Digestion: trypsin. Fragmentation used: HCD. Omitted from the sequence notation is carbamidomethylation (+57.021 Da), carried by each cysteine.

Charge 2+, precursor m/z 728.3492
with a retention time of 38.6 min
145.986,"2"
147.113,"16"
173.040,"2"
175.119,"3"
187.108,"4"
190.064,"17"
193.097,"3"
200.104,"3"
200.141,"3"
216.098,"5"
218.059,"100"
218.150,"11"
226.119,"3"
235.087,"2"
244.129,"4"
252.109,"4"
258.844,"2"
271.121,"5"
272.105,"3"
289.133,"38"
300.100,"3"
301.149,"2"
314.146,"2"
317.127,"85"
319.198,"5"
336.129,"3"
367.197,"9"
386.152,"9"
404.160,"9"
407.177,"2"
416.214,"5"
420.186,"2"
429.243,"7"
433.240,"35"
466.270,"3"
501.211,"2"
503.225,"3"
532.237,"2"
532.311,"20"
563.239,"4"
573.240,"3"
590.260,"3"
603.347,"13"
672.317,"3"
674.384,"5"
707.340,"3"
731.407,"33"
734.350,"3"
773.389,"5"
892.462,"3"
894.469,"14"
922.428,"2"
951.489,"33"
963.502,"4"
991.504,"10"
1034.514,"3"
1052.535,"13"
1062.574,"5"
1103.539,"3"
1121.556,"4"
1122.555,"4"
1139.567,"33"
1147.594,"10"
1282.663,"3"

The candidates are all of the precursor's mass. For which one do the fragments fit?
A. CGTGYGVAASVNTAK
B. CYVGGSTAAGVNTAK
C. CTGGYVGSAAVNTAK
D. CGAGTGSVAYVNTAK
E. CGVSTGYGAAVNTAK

E fits best. Matching b and y ions: 6 for A, 6 for B, 7 for C, 6 for D and 15 for E.

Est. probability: 99%
Fragment matches: {"y1": 147.113, "int(VS)": 187.108, "a2": 190.064, "int(GAA)": 200.104, "y2-H2O": 200.141, "int(NT)": 216.098, "b2": 218.059, "y2": 218.150, "int(GVS-H2O)": 226.119, "int(GVS)": 244.129, "a3": 289.133, "b3": 317.127, "y3": 319.198, "b4-H2O": 386.152, "b4": 404.160, "y4-NH3": 416.214, "y4": 433.240, "y5": 532.311, "y6": 603.347, "y7": 674.384, "y8": 731.407, "y9": 894.469, "y10": 951.489, "y11": 1052.535, "y12-H2O": 1121.556, "y12-H2O iso1": 1122.555, "y12": 1139.567}